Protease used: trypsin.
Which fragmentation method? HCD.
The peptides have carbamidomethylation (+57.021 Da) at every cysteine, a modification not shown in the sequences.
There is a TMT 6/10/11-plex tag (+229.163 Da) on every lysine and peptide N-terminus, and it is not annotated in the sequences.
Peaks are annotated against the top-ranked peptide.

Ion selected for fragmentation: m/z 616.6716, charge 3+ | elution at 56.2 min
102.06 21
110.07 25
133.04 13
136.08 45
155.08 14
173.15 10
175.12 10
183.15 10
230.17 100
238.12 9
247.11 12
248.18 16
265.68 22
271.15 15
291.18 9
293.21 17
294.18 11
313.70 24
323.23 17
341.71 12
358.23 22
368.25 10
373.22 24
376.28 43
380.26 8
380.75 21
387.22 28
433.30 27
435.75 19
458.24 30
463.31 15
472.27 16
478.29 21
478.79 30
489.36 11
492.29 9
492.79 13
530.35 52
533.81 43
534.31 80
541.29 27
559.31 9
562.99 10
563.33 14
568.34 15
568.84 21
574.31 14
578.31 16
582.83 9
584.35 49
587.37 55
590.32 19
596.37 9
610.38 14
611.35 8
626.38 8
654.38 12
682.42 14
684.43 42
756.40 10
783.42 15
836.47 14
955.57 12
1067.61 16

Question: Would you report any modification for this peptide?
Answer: Yes, specifically phosphorylation on T7.

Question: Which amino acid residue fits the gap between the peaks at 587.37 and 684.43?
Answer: The observed gap, 97.06, agrees with the residue mass of proline (P), 97.05.

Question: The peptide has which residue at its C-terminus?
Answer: That is lysine (K).

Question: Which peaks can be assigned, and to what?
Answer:
imm. C(cam) 133.04
cleaved tag 230.17
y3 2+ 265.68
y1 376.28
b4 2+ 387.22
y2 433.30
b5 2+ 435.75
b6 2+ 492.29
y3 530.35
b7-H3PO4 2+ 533.81
y4 587.37
b3-NH3 596.37
y5 684.43
b4-NH3 756.40

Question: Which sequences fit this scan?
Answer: RQVCPLT[Phospho]PGPGK - secure

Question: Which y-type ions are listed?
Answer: y1, y2, y3, y4 and y5.

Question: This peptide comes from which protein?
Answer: Phospholipid transfer protein C2CD2L (C2cd2l, Q80X80), residues 382 to 393.

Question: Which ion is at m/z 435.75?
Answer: Assignment for m/z 435.75: b5 2+, i.e. the first 5 residues (RQVCP), charge 2+.